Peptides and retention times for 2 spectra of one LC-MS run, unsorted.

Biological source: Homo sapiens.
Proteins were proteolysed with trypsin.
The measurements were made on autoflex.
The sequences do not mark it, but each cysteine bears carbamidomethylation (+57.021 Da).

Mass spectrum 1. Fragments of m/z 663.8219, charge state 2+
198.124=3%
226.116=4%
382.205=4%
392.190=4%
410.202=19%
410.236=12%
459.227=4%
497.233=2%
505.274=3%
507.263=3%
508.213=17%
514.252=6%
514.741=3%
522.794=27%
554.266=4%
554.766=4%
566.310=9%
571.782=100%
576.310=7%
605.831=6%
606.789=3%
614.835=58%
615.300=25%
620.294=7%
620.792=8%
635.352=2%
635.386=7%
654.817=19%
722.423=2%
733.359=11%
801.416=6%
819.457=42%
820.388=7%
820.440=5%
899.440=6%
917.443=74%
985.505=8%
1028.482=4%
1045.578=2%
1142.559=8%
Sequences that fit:
1) PSPQPSPKPS(ph)PK | confident, 99%
Peak identities: 198.124 = internal PQ-CO | 226.116 = internal PQ | 382.205 = a4 | 392.190 = b4-H2O | 410.202 = b4 | 410.236 = y4-H3PO4 | 459.227 = y8 2+ | 507.263 = b5 | 508.213 = y4 | 514.252 = y9-H2O 2+ | 514.741 = y9-NH3 2+ | 522.794 = y10-H3PO4 2+ | 566.310 = y11-H3PO4 2+ | 571.782 = y10 2+ | 606.789 = y11-NH3 2+ | 614.835 = precursor-H3PO4 2+ | 615.300 = y11 2+ | 635.352 = internal PQPSPK | 635.386 = y6-H3PO4 | 654.817 = precursor-H2O 2+ | 722.423 = y7-H3PO4 | 733.359 = y6 | 801.416 = b8-H2O | 819.457 = y8-H3PO4 | 820.388 = y7 | 899.440 = y8-H2O | 917.443 = y8 | 985.505 = b10-H3PO4 | 1028.482 = y9-NH3 | 1142.559 = y10
RT (min): 13.1

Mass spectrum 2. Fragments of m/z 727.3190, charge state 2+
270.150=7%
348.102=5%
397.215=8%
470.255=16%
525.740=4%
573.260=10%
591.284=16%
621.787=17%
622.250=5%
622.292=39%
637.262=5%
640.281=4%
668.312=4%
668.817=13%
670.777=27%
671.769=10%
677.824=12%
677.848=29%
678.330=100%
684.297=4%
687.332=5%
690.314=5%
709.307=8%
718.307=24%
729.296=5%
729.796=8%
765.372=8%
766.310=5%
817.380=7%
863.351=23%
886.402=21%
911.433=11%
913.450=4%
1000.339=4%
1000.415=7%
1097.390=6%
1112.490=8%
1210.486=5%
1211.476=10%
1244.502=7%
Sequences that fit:
1) IPGEGHPES(ph)PEPK | confident, 99%
Peak identities: 397.215 = b4 | 470.255 = y4 | 573.260 = y11-H3PO4 2+ | 591.284 = b6 | 621.787 = y12-H3PO4 2+ | 622.250 = y11 2+ | 637.262 = y5 | 668.312 = y6-H3PO4 | 670.777 = y12 2+ | 678.330 = precursor-H3PO4 2+ | 718.307 = precursor-H2O 2+ | 765.372 = y7-H3PO4 | 766.310 = y6 | 817.380 = b8 | 863.351 = y7 | 886.402 = b9-H3PO4 | 1000.415 = y8 | 1112.490 = b11-H3PO4 | 1210.486 = b11
RT (min): 18.3